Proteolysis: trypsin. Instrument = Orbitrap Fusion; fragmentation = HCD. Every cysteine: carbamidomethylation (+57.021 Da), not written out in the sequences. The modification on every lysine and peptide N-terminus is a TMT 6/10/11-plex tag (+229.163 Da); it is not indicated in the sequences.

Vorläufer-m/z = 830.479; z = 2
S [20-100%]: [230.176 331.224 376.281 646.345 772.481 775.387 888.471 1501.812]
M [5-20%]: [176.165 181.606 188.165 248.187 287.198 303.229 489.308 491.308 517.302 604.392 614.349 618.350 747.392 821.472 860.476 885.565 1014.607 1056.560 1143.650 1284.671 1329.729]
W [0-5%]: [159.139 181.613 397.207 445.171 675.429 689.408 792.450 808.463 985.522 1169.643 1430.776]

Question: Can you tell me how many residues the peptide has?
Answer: It has 10 residues.

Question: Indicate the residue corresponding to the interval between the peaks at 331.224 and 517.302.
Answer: The gap equals 186.078 and corresponds to tryptophan (W), which has a residue mass of 186.079.

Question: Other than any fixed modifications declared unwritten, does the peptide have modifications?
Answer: No.

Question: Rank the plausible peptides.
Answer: TWEEIPALDK (confidence 99%)

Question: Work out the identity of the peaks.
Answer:
303.23  a1
331.22  b1
376.28  y1
397.21  internal PALD
445.17  internal WEE
489.31  a2
491.31  y2
517.30  b2
604.39  y3
618.35  a3
646.35  b3
675.43  y4
747.39  a4
772.48  y5
775.39  b4
821.47  precursor-18^2+
860.48  a5
885.57  y6
888.47  b5
985.52  b6
1014.61  y7
1056.56  b7
1143.65  y8
1169.64  b8
1284.67  b9
1329.73  y9